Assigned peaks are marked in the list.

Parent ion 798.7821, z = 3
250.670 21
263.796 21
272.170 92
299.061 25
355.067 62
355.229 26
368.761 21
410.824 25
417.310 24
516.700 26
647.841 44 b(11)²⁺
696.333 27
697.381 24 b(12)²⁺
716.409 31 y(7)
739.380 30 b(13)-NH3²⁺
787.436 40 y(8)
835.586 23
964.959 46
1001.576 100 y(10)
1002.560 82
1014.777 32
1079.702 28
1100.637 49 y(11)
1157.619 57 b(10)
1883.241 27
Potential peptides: {"SLM[Oxidation]NRAELLLHVTIAAQAGLTR": "60%"}
Observed mass: 2393.324 Da

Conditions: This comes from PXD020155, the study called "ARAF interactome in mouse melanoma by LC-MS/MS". Sample from Mus musculus. The sample: strain: NRAS-mutated mouse melanoma cells; material: cultured melanoma cells; medium: HAM F-12 with 10% fetal bovine serum; extract: anti-ARAF immunoprecipitation, on-bead tryptic digest. Cleaved with trypsin. Acquisition details: instrument Q Exactive HF-X, fragmentation HCD.